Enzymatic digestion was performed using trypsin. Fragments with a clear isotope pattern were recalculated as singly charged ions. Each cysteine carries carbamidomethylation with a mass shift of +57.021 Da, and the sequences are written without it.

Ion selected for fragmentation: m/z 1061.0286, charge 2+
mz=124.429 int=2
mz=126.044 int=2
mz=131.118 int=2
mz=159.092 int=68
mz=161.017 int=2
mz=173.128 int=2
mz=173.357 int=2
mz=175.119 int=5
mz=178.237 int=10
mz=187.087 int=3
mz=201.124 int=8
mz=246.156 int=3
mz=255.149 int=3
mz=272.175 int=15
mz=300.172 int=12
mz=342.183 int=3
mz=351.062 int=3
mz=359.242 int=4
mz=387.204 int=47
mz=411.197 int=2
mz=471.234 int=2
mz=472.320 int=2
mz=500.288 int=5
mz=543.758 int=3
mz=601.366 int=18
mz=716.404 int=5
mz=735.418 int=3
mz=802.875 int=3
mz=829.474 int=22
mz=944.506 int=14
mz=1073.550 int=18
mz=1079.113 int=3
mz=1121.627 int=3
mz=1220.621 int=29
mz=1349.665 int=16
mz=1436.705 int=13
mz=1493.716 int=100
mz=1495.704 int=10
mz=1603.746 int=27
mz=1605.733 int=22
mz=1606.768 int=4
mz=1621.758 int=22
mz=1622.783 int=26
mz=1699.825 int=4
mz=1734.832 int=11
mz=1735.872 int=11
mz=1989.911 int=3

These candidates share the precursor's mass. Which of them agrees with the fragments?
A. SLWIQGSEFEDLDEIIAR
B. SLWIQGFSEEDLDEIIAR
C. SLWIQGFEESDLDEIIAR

The answer is A. Matches (b and y ions) = 18 for A, 16 for B and 15 for C.

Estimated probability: 0.99
Matched peaks: 175.119 -> y1, 246.156 -> y2, 359.242 -> y3, 472.320 -> y4, 601.366 -> y5, 716.404 -> y6, 829.474 -> y7, 944.506 -> y8, 1073.550 -> y9, 1220.621 -> y10, 1349.665 -> y11, 1436.705 -> y12, 1493.716 -> y13, 1621.758 -> y14, 1734.832 -> y15, 201.124 -> b2, 387.204 -> b3, 500.288 -> b4, 1603.746 -> y14-H2O, 802.875 -> y14-NH3++, 173.128 -> a2, 272.175 -> internal LW-CO, 300.172 -> internal LW, 159.092 -> imm W